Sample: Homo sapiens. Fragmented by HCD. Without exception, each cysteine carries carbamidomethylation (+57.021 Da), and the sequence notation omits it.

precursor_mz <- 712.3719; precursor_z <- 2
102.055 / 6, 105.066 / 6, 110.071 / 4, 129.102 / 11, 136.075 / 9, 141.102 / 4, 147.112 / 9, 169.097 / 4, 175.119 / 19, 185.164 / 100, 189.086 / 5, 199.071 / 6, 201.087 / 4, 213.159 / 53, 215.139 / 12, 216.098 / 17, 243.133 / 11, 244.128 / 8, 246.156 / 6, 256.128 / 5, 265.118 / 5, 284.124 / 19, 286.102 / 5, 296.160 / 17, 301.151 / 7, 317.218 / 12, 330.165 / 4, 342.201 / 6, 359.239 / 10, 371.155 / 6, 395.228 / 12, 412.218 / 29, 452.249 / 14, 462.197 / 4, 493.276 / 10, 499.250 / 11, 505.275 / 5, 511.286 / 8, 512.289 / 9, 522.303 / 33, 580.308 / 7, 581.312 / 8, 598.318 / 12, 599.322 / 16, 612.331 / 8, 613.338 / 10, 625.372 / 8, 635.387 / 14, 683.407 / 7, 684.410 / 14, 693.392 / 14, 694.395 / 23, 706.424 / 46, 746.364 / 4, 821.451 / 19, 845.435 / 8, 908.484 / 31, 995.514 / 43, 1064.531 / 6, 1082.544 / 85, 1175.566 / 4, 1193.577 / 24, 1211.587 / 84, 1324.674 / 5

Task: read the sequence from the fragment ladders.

From precursor m/z 712.3719 and charge 2+, the neutral mass comes to 1422.729 Da.

From the C-terminus, the y series, with water plus one proton (19.018) as its origin:
y1 175.119: +156.101 = R
y2 246.156: +71.037 = A
y3 359.239: +113.083 = L/I
y4 522.303: +163.064 = Y
y5 635.387: +113.084 = L/I
y6 706.424: +71.037 = A
y7 821.451: +115.027 = D
y8 908.484: +87.033 = S
y9 995.514: +87.030 = S
y10 1082.544: +87.030 = S
y11 1211.587: +129.043 = a mass that would fit E
y12 1324.674: +113.087 = L/I
From the last y ion to the whole peptide (MH+): 99.06 = V

b series (read from the N-terminus; start 1.007, a proton):
b2 213.159: +212.152 = maybe L/I + V; order not shown
b3 342.201: +129.042 = a mass that would fit E

These singly charged ions give only part of the sequence: VL{129.042}SSSDALYLAR. Read L as L or I.

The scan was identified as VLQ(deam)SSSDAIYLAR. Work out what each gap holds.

- Q(deam): calculated 129.043, observed 129.042
Calculated mass 1422.735 Da; observed 1422.729 Da.

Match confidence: firm, 99%
Assigned peaks:
m/z 136.075: Y immonium
m/z 175.119: y1
m/z 185.164: a2
m/z 213.159: b2
m/z 215.139: internal-LQ(deam)-CO
m/z 243.133: internal-LQ(deam)
m/z 246.156: y2
m/z 330.165: internal-LQ(deam)S
m/z 342.201: b3
m/z 359.239: y3
m/z 505.275: y4-NH3
m/z 522.303: y4
m/z 635.387: y5
m/z 706.424: y6
m/z 821.451: y7
m/z 908.484: y8
m/z 995.514: y9
m/z 1064.531: y10-H2O
m/z 1082.544: y10
m/z 1193.577: y11-H2O
m/z 1211.587: y11
m/z 1324.674: y12